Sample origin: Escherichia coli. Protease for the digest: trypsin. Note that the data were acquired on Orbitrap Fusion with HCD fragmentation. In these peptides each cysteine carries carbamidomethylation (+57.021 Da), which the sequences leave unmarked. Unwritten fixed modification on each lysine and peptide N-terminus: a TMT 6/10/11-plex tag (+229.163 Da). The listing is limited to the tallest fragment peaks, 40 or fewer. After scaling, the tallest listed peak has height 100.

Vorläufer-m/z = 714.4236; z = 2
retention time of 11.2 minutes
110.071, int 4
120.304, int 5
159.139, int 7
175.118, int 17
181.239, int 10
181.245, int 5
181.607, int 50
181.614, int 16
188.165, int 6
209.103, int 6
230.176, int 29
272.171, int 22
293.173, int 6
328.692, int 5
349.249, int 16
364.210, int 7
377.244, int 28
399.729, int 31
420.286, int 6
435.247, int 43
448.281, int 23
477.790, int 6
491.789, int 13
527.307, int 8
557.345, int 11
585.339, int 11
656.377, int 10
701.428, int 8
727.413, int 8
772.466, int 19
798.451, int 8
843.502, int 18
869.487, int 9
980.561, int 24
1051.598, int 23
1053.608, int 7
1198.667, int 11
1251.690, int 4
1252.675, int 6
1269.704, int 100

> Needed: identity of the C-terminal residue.
Arginine, R.

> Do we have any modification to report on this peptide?
None to report.

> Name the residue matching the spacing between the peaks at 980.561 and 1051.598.
The residue mass of alanine (A) is 71.037, which matches the gap of 71.037.

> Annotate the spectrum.
175.118	y1
701.428	y7
772.466	y8
843.502	y9
980.561	y10
1051.598	y11
377.244	b1
448.281	b2
585.339	b3
656.377	b4
727.413	b5
798.451	b6
399.729	b6++
869.487	b7
435.247	b7++
491.789	b8++
1053.608	b9
527.307	b9++
349.249	a1
420.286	a2
557.345	a3
209.103	internal AH
110.071	Imm-H

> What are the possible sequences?
FAHAAAAIAVTR [secure]

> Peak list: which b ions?
b1, b2, b3, b4, b5, b6, b7, b8 and b9.

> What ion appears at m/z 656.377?
Peak at m/z 656.377, assigned b4: the first 4 residues (FAHA), charge 1+.

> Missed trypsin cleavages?
Missed sites: 0.